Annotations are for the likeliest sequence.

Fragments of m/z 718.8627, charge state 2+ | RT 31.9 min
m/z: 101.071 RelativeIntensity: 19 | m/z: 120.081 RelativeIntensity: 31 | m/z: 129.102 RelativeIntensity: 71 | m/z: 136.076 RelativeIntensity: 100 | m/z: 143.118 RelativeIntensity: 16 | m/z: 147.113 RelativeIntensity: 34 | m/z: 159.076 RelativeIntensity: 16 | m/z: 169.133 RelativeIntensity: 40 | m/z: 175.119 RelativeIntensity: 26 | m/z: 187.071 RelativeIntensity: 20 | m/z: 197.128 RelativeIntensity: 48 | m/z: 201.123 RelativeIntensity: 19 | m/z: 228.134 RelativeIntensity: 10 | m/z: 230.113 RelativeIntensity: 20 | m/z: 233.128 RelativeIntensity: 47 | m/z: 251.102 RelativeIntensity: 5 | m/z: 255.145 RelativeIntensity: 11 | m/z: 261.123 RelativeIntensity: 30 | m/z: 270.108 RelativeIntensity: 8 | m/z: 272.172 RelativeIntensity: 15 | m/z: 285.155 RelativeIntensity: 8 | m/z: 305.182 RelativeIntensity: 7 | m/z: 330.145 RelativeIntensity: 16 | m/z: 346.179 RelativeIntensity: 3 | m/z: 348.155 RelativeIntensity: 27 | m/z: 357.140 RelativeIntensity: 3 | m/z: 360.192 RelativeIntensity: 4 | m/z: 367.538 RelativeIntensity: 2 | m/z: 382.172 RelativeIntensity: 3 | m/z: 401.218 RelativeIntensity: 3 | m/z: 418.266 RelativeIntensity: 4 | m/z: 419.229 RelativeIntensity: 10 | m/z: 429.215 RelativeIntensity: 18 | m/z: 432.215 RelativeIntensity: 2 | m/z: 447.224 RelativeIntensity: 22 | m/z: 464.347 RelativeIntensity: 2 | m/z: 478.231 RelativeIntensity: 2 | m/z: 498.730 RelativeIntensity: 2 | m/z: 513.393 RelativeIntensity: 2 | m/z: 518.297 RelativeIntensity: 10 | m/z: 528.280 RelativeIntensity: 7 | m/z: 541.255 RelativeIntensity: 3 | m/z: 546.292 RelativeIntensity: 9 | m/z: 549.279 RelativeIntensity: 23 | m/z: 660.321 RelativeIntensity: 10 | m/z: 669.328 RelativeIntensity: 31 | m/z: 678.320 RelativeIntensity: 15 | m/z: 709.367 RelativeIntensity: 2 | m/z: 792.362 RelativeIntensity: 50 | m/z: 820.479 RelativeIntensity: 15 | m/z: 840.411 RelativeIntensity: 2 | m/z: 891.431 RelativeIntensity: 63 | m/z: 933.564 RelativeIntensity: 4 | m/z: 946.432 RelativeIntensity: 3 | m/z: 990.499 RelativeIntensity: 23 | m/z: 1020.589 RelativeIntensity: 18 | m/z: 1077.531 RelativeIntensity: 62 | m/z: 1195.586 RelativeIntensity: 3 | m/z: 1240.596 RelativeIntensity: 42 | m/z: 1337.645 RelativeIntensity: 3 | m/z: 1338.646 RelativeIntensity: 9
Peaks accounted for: 175.119 -> y1 +R; 272.172 -> y2 +P; 549.279 -> y5 +GGY; 678.320 -> y6 +E; 792.362 -> y7 +N; 891.431 -> y8 +V; 990.499 -> y9 +V; 1077.531 -> y10 +S; 1240.596 -> y11 +Y; 1337.645 -> y12 +P; 669.328 -> y12^2; 197.128 -> b2 +VP; 360.192 -> b3 +Y; 447.224 -> b4 +S; 546.292 -> b5 +V; 255.145 -> y2-NH3; 429.215 -> b4-H2O; 528.280 -> b5-H2O; 169.133 -> a2; 419.229 -> a4; 518.297 -> a5; 159.076 -> internal EG-CO; 187.071 -> internal EG; 233.128 -> internal PY-CO; 251.102 -> internal YS; 261.123 -> internal PY; 330.145 -> internal PYS-H2O; 348.155 -> internal PYS; 136.076 -> immonium Y
Putative peptide: VPYSVVNEGGYPR
Confidence: 99%
Close rivals: -
Mods: none
Chemical formula: C65H97N17O20
Calculated monoisotopic mass: 1435.7096 Da
Backbone bonds with an ion: 10 of 12
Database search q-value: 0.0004
Order not shown by the fragments: G9-Y11

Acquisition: Enzyme: trypsin. The data come from Q Exactive HF.